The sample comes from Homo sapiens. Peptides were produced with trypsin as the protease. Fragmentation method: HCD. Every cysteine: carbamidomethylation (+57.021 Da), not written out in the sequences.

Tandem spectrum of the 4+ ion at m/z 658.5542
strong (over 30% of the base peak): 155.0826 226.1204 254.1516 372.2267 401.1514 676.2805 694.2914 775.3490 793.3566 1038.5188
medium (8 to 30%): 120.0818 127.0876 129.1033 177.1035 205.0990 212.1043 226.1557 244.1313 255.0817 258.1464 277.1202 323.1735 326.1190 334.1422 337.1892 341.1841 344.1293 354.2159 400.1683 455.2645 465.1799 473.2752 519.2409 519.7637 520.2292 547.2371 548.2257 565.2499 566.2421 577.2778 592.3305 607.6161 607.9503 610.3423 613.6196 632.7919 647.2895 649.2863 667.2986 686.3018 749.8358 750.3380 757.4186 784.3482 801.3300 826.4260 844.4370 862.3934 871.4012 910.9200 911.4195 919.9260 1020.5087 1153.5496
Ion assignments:
| m/z | ion |
|---|---|
| 120.0818 | immonium F |
| 127.0876 | int(PG-CO) |
| 129.1033 | y1-H2O |
| 155.0826 | int(PG) |
| 177.1035 | int(GF-CO) |
| 205.0990 | int(GF) |
| 212.1043 | b2-H2O |
| 226.1204 | int(PQ) |
| 244.1313 | int(GVS) |
| 254.1516 | int(VPG) |
| 258.1464 | y2-NH3 |
| 277.1202 | int(FE) |
| 334.1422 | int(GFE) |
| 341.1841 | int(PGVS) |
| 344.1293 | b3-NH3 |
| 354.2159 | y3-H2O |
| 372.2267 | y3 |
| 400.1683 | b4-H2O |
| 401.1514 | b4-NH3 |
| 455.2645 | y4-H2O |
| 473.2752 | y4 |
| 519.7637 | y9^2+ |
| 547.2371 | b5-H2O |
| 548.2257 | b5-NH3 |
| 565.2499 | b5 |
| 577.2778 | y10^2+ |
| 592.3305 | y5-H2O |
| 613.6196 | y17^3+ |
| 632.7919 | y11-H2O^2+ |
| 676.2805 | b6-H2O |
| 694.2914 | b6 |
| 749.8358 | y13^2+ |
| 750.3380 | y13^2+ 13C |
| 775.3490 | b7-H2O |
| 784.3482 | y14-H2O^2+ |
| 793.3566 | b7 |
| 826.4260 | y7-H2O |
| 844.4370 | y7 |
| 862.3934 | y16-H2O^2+ |
| 871.4012 | y16^2+ |
| 910.9200 | y17-H2O^2+ |
| 911.4195 | y17-NH3^2+ |
| 919.9260 | y17^2+ |
| 1020.5087 | y9-H2O |
| 1038.5188 | y9 |
| 1153.5496 | y10 |
Likeliest peptide: QTMGFEVPGVSSEEN[Deamidated]GHSFHTPQK (0.90)
Modifications: deamidation on N15; Calculated monoisotopic mass: 2630.1707 Da; Precursor mass error: +6.4 ppm; Bond coverage: 10 of 23; Protein: HBS1-like protein (HBS1L, Q9Y450); Taxon: Homo sapiens; Precursor neutral mass: 2630.188 Da